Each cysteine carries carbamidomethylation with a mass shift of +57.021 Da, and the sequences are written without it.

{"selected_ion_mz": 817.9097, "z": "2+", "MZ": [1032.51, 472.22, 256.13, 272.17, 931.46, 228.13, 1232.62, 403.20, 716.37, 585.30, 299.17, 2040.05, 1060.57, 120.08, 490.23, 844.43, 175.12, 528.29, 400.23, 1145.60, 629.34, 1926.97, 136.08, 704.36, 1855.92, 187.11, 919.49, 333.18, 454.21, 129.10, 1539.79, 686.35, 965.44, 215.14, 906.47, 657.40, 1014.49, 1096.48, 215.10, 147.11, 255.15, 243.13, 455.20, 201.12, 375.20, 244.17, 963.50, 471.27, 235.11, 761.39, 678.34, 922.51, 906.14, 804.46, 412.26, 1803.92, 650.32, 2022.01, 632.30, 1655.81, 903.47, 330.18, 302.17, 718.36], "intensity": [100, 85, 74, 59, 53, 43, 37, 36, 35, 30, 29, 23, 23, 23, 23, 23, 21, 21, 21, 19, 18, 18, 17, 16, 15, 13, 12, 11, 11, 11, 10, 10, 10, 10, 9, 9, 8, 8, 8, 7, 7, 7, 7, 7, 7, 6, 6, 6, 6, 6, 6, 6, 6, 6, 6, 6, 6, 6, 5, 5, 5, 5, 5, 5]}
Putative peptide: [Formyl]-NIFSITSQSTGAQPR
How sure: probable, 90%
Close rivals: nothing close
Modifications: formylation on the N-terminus
Chemical formula: C69H111N21O25
Mass error: -0.7 ppm
Intensity explained: 70%
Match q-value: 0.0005
Precursor neutral mass: 1633.805 Da
Order taken from the database: N1-I2
Ion assignments: 175.12 = y1 +R; 272.17 = y2 +P; 400.23 = y3 +Q; 471.27 = y4 +A; 528.29 = y5 +G; 629.34 = y6 +T; 716.37 = y7 +S; 844.43 = y8 +Q; 931.46 = y9 +S; 1032.51 = y10 +T; 1145.60 = y11 +I; 1232.62 = y12 +S; 256.13 = b2 +[Formyl]-NI; 403.20 = b3 +F; 490.23 = b4 +S; 704.36 = b6 +IT; 255.15 = y2-17; 1014.49 = y10-18; 472.22 = b4-18; 585.30 = b5-18; 686.35 = b6-18; 228.13 = a2; 375.20 = a3; 201.12 = int SI; 215.14 = int IT; 235.11 = int FS; 302.17 = int SIT; 120.08 = Imm-F

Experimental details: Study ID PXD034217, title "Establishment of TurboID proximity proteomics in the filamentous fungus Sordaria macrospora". This sample is of Sordaria macrospora origin. The sample: material: mycelium; medium: Sordaria Westergaard's medium with 50 nM biotin and 40 mg/L arginine; time: 4 days growth; treatment: biotin boost 10 µM, 30 min; extract: biotin affinity purification (Strep-Tactin). Cleaved with trypsin. Note that the instrument was Q Exactive HF. Peaks come from MaxQuant's processed lists, in which most multiply charged fragments are given as 1+.